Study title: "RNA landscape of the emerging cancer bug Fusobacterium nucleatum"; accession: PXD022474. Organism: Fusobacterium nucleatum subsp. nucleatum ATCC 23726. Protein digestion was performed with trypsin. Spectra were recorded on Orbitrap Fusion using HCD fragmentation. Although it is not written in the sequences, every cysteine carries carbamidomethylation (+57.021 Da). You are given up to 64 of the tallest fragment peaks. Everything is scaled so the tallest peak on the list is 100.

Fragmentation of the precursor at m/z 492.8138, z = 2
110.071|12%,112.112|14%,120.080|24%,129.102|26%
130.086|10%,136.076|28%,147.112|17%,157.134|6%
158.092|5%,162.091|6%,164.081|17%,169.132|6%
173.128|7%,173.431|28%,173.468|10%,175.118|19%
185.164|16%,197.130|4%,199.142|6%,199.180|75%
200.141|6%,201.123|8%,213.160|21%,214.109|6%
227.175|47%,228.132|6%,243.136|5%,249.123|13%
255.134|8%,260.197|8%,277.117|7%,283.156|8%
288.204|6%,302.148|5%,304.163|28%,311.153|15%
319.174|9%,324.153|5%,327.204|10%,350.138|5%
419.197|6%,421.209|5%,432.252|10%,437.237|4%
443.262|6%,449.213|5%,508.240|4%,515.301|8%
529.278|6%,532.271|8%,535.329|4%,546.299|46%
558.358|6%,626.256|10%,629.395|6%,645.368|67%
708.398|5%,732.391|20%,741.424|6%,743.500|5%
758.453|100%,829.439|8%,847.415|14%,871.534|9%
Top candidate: IIIVNISGR - 99%
Modifications: none
Formula: C44H81N13O12
Error: +0.3 ppm
Explained intensity: 51%
Backbone bonds with an ion: 7 of 8
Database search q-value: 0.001
Protein match: Tryptophan synthase beta chain (trpB, Q8RGH8)
Protein positions: 372-380
Measured neutral mass: 983.613 Da
Assignments:
158.092 y1-NH3
173.128 internal IS-CO
175.118 y1
185.164 internal IV-CO
199.180 a2
200.141 internal NI-CO
201.123 internal IS
213.160 internal IV
227.175 b2
228.132 internal NI
302.148 y3-NH3
319.174 y3
327.204 internal IVN
432.252 y4
529.278 y5-NH3
546.299 y5
645.368 y6
741.424 y7-NH3
758.453 y7
871.534 y8